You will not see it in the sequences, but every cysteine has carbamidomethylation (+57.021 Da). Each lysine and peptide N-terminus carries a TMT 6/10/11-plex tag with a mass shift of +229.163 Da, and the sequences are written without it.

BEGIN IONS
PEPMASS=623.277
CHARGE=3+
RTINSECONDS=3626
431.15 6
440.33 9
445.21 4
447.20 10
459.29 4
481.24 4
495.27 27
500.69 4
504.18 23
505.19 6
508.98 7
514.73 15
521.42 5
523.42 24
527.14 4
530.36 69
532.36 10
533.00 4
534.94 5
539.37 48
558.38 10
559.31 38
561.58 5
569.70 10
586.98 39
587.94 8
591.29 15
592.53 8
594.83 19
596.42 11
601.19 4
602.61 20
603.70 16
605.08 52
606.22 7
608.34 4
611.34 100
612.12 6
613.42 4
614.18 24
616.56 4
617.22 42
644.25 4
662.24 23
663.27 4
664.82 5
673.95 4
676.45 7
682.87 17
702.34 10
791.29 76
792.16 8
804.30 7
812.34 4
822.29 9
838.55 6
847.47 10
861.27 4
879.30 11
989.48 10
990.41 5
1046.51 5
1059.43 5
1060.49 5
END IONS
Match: QSCADPTGCGTGSNAR (99%)
Molecular formula: C68[13C]4H119N24[15N]O29S2; Share of listed intensity explained: 55%; Bonds covered: 8 of 15; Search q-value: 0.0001; Observed mass: 1866.809 Da
Ions assigned: 440.33 -> y9++, 445.21 -> b2+, 447.20 -> y4+, 495.27 -> b7++, 504.18 -> y5+, 505.19 -> y5+ iso1, 514.73 -> b8-H2O++, 530.36 -> y11-H2O++, 539.37 -> y11++, 594.83 -> b9-H2O++, 605.08 -> b3+ or y6+, 617.22 -> precursor-H2O+++, 644.25 -> y7-H2O+, 662.24 -> y7+, 663.27 -> y7+ iso1, 682.87 -> b11++, 702.34 -> b12-H2O++, 791.29 -> b5+, 792.16 -> b5+ iso1, 804.30 -> y8-H2O+, 822.29 -> y8+, 847.47 -> b15++, 861.27 -> y9-H2O+, 879.30 -> y9+, 989.48 -> b7+, 990.41 -> b7+ iso1, 1046.51 -> b8+, 1059.43 -> y11-H2O+

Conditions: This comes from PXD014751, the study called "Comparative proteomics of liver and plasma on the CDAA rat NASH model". The sample derives from Rattus norvegicus. Experimental condition: strain: Han Wistar (RjHan:WI); time: 12 weeks on diet; diet: CDAA and CSAA animals mixed in one TMT plex. Protease: trypsin. The measurements used Orbitrap Fusion Lumos as the mass spectrometer and CID for fragmentation. Low-resolution MS/MS; allow 0.5 m/z on fragment masses.